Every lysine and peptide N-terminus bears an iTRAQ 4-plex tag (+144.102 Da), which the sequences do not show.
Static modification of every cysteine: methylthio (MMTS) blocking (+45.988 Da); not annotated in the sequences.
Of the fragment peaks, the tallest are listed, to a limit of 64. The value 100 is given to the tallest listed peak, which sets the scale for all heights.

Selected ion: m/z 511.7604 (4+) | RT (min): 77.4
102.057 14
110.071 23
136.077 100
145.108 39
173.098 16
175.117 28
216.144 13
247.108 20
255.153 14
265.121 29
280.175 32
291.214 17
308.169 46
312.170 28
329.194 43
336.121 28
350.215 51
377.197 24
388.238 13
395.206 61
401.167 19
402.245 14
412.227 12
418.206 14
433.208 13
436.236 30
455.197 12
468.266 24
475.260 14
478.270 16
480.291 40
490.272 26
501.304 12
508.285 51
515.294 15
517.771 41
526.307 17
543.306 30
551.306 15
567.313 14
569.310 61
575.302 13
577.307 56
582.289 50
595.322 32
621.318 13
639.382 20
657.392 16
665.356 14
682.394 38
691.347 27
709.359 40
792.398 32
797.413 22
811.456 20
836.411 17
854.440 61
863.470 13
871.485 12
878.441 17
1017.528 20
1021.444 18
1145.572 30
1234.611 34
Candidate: YSISNTAEYGDLTRGPR (prob. 99%)
Modified residues: only the fixed ones | Formula: C85[13C]3H138N25[15N]O30 | Share of listed intensity explained: 68% | Bond coverage: 12 of 16 | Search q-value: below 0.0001 | From protein: Ketol-acid reductoisomerase (NADP(+)) (ilvC, B5EP52) | Protein positions: 248-264 | Protein's organism: Acidithiobacillus ferrooxidans | Neutral mass: 2043.012 Da | Order not fixed by the main ion series: G10-D11, L12-R14, G15-P16
Peaks accounted for:
ion	m/z
immonium Y	136.08
cleaved tag	145.11
y(1)	175.12
a(1)	280.18
b(1)	308.17
y(3)-NH3	312.17
y(3)	329.19
y(6) 2+	350.22
b(2)-H2O	377.20
b(2)	395.21
TRGP internal	412.23
y(8) 2+	436.24
y(4)-NH3	468.27
a(3)	480.29
b(3)-H2O	490.27
b(3)	508.29
y(9) 2+	517.77
y(5)-NH3	569.31
b(4)-H2O	577.31
y(10) 2+	582.29
b(4)	595.32
y(6)-NH3	682.39
b(5)-H2O	691.35
b(5)	709.36
b(6)-H2O	792.40
y(7)-NH3	797.41
y(8)-NH3	854.44
y(8)	871.49
y(9)-NH3	1017.53
y(10)-H2O	1145.57
y(11)	1234.61

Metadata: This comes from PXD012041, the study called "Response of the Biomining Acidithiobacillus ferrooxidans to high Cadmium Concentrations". The biological material was derived from Acidithiobacillus ferrooxidans ATCC 53993. Sample details: strain: ATCC 53993; material: cells; itraq mix: control (114), adapted to 100 mM CdSO4 (115), 60 min shock in 75 mM CdSO4 (116). Proteins were digested with trypsin. Mass spectrometer: TripleTOF 5600.